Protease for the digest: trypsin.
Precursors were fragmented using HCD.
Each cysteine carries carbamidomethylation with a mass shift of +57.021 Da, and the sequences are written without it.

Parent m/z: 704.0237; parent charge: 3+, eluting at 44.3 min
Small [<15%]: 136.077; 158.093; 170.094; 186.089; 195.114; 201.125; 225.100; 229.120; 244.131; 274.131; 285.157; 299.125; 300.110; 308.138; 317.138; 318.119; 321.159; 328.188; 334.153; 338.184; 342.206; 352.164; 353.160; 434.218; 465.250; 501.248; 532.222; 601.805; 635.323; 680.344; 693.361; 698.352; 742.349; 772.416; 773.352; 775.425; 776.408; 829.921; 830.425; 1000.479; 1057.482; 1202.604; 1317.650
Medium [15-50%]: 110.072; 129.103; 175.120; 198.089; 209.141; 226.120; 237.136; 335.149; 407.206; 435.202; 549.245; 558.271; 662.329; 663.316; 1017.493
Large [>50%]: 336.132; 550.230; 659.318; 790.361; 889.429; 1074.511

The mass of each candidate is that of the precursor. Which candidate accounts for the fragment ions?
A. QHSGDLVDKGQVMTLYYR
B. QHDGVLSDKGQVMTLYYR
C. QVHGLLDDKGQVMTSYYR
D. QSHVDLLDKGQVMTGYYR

Chosen: D (QSHVDLLDKGQVMTGYYR). Matched fragment ions of the b and y series: 4 for A, 3 for B, 3 for C and 16 for D.

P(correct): 0.99
Assigned peaks: imm. H (110.072), imm. Y (136.077), y1-NH3 (158.093), y1 (175.120), internal GQ (186.089), b2-H2O (198.089), internal DL-CO (201.125), internal HV-CO (209.141), internal SH (225.100), internal DL (229.120), internal HV (237.136), internal DK (244.131), internal GQV (285.157), y2-NH3 (321.159), internal VDL (328.188), b3-H2O (335.149), b3-NH3 (336.132), y2 (338.184), internal DLL (342.206), internal HVD (352.164), b3 (353.160), b4-H2O (434.218), b4-NH3 (435.202), internal HVDL (465.250), y3 (501.248), b5-H2O (549.245), b5-NH3 (550.230), y4 (558.271), y10++ (601.805), y5 (659.318), b6-H2O (662.329), b6-NH3 (663.316), b6 (680.344), precursor-NH3+++ (698.352), y13++ (772.416), b7-H2O (775.425), b7-NH3 (776.408), y6 (790.361), y14++ (829.921), y14++ M+1 (830.425), y7 (889.429), y8 (1017.493), y9-NH3 (1057.482), y9 (1074.511), y10 (1202.604), y11 (1317.650)